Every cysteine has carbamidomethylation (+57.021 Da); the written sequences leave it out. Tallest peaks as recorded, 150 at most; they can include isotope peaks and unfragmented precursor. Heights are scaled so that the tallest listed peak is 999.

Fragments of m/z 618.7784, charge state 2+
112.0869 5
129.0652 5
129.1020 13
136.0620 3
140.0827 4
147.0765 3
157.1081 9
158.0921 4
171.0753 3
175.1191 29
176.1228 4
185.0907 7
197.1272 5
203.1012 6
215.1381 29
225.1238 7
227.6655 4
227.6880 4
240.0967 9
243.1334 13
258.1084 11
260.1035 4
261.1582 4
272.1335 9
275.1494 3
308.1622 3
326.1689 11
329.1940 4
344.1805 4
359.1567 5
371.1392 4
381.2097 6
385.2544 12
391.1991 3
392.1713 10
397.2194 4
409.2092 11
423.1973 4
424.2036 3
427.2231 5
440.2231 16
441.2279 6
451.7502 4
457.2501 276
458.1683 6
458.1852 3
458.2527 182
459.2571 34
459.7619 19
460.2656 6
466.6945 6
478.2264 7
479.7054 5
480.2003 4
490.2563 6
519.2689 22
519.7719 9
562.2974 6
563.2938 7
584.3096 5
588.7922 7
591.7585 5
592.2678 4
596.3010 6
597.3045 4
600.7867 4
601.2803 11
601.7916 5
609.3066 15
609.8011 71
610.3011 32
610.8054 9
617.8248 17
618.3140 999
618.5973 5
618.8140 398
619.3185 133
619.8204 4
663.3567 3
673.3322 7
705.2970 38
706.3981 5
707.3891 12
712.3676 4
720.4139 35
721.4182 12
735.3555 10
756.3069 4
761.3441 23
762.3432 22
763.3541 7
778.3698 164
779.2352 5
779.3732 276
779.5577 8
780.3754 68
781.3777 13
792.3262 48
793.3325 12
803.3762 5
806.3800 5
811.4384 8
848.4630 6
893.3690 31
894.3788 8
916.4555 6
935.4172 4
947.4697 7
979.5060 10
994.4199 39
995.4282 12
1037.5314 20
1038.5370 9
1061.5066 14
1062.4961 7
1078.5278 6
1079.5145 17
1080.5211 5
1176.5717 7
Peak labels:
* 175.1191 = y1
* 392.1713 = y3
* 705.2970 = y6
* 792.3262 = y7
* 893.3690 = y8
* 994.4199 = y9
* 243.1334 = b2
* 344.1805 = b3
* 157.1081 = y1-H2O
* 158.0921 = y1-NH3
* 225.1238 = b2-H2O
* 326.1689 = b3-H2O
* 427.2231 = b4-H2O
* 601.2803 = b6-H2O
* 215.1381 = a2
* 112.0869 = immonium R-NH3
* 176.1228 = y1 iso1
* 793.3325 = y7 iso1
* 894.3788 = y8 iso1
* 995.4282 = y9 iso1
Possible identities:
1. ELTTSSPEGCR (confidence 0.99)
Modified residues: only the fixed ones; Theoretical neutral mass: 1235.5452 Da; Protein match: Interferon regulatory factor 4 (IRF4, Q15306); Location: 265-275; Organism: Homo sapiens; Order not shown by the fragments: E1-L2, S6-E8, G9-C10

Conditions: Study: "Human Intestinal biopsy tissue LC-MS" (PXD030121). organism=Homo sapiens. Conditions of this sample: material: colon biopsy tissue; clinical group: severe ulcerative colitis; treatment: none (no infliximab history). The peptides result from digestion with trypsin. The spectra come from Orbitrap Exploris 480, and fragmentation was by HCD.